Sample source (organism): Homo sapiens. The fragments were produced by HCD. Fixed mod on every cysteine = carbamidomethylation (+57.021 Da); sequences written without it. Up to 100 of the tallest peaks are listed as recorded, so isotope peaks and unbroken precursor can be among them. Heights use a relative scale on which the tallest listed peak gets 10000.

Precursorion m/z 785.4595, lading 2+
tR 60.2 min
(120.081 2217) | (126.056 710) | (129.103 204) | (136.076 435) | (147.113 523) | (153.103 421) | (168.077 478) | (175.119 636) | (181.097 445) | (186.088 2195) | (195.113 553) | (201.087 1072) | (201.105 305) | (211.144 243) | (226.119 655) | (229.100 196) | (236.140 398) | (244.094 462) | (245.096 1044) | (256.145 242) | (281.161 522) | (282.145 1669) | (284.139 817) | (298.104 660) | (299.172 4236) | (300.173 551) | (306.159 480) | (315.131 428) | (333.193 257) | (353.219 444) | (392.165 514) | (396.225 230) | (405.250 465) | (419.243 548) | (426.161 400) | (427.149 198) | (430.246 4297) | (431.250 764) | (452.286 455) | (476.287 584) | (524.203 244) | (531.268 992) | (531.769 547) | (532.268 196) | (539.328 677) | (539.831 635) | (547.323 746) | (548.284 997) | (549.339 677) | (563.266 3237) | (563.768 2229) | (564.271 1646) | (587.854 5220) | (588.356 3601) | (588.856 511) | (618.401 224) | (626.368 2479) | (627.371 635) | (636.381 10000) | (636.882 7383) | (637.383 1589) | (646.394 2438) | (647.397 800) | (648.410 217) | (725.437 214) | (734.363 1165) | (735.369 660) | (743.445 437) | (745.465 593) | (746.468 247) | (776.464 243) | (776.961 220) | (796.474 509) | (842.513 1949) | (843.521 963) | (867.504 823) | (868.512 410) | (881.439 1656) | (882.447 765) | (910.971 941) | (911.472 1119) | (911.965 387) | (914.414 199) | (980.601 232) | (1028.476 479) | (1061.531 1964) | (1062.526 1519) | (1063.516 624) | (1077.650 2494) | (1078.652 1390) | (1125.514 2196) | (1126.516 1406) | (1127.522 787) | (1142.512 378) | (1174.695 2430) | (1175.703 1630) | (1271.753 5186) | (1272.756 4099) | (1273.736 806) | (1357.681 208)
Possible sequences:
- QGLPPPLAAVPVPWK (almost certain)
Molecular formula: C77H120N18O17; Error: -2.2 ppm; Source protein: Guanine nucleotide exchange factor for Rab-3A (RAB3IL1, Q8TBN0); Protein's organism: Homo sapiens; Precursor neutral mass: 1568.904 Da; Residues the ladder does not order: Q1-G2, P11-V12
Peak identities: 636.381 (y12^2); 636.882 (y12^2 M+1); 587.854 (y11^2); 1271.753 (y12); 430.246 (y3); 299.172 (b3); 1272.756 (y12 M+1); 588.356 (y11^2 M+1); 1077.650 (y10); 626.368 (y5); 1174.695 (y11); 186.088 (b2); 282.145 (b3-NH3); 1175.703 (y11 M+1); 637.383 (y12^2 M+2); 1078.652 (y10 M+1); 867.504 (y8); 284.139 (internal-PW); 431.250 (y3 M+1); 547.323 (internal-PPPLAA); 539.328 (y10^2); 549.339 (internal-PPLAAV); 539.831 (y10^2 M+1); 627.371 (y5 M+1); 476.287 (internal-PPPLA); 195.113 (internal-PP); 300.173 (b3 M+1); 147.113 (y1); 281.161 (b3-H2O); 588.856 (y11^2 M+2); 796.474 (y7); 168.077 (b2-H2O); 405.250 (internal-LPPP); 452.286 (internal-PLAAV); 353.219 (internal-PLAA); 868.512 (y8 M+1); 333.193 (y2); 211.144 (internal-LP); 776.464 (parent-H2O^2); 256.145 (internal-PW-CO); 980.601 (y9); 396.225 (b4); 776.961 (parent-H2O^2 M+1); 725.437 (y6); 129.103 (y1-H2O)